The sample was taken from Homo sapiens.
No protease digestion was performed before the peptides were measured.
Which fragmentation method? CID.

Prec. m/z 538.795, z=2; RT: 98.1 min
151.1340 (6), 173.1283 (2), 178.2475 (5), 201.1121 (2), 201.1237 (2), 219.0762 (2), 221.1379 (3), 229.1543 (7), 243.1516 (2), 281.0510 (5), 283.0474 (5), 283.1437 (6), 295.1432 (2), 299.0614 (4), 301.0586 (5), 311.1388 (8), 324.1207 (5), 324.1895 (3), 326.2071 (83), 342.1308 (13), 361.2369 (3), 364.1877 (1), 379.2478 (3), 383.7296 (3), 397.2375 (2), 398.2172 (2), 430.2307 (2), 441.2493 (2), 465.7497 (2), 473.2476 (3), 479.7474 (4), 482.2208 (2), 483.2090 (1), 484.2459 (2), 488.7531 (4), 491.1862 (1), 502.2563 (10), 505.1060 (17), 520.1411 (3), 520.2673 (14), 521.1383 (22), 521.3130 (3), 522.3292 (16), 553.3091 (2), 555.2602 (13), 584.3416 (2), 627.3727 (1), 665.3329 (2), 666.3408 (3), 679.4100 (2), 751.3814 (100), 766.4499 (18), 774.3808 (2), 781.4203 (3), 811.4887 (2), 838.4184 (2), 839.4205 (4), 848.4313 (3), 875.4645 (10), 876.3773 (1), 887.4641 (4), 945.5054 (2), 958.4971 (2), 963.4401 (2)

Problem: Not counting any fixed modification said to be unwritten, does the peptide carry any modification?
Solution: No, there is none to report.

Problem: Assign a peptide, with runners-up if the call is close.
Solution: FYPFPVPPL 99%

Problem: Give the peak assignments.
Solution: y(2) (229.1543), a(2) (283.1437), b(2) (311.1388), y(3) (326.2071), int(PFPV) (441.2493), y(5) (522.3292), b(4) (555.2602), b(6) (751.3814), y(7) (766.4499), b(7) (848.4313)

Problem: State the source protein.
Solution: Double-stranded RNA-binding protein Staufen homolog 1 (STAU1, O95793), residues 117 to 125.

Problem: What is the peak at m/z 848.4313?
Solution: m/z 848.4313, ion b(7), the first 7 residues (FYPFPVP), charge 1+.

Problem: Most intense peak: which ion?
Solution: The m/z 751.3814 peak is b(6), meaning the first 6 residues (FYPFPV), charge 1+.

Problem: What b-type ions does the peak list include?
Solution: b2, b4, b6 and b7.